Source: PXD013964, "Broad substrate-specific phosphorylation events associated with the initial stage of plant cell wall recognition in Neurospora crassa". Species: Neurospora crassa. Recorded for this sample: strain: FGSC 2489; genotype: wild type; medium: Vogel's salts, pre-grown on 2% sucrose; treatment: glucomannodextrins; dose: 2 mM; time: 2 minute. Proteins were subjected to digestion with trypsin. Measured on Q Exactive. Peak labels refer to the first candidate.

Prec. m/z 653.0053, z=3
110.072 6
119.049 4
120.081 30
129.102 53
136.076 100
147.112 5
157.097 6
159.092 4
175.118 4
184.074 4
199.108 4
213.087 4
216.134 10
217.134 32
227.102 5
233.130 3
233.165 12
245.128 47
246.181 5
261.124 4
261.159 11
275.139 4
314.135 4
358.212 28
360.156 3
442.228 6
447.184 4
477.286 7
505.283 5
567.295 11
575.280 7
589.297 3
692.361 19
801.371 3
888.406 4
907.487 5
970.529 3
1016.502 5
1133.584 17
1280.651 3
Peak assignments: y2 at 246.181, y6 at 692.361, y8 at 907.487, y10 at 1133.584, y10++ at 567.295, y11 at 1280.651, b2 at 157.097, a2 at 129.102, PE-CO internal at 199.108, PD internal at 213.087, SK internal at 216.134, PF-CO internal at 217.134, PE internal at 227.102, YP-CO internal at 233.130, FL-CO internal at 233.165, PF internal at 245.128, YP internal at 261.124, FL internal at 261.159, PES internal at 314.135, PFL internal at 358.212, PDF internal at 360.156, PESK internal at 442.228, PDFS internal at 447.184, PFLF internal at 505.283, PDFSK internal at 575.280, immonium F at 120.081, immonium Y at 136.076
What it could be:
1) GVYPFLFPESKPDFSKV, probability 90%
Molecular formula: C96H137N19O25
Calculated monoisotopic mass: 1956.0033 Da
Mass error: -4.7 ppm
Intensity explained: 89%
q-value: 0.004
Protein: Pyruvate kinase (ace-8, Q7RVA8)
Location: 451-467
Organism: Neurospora crassa
Order not fixed by the main ion series: G1-V2, Y3-L6, P8-E9, S10-K11, P12-S15, K16-V17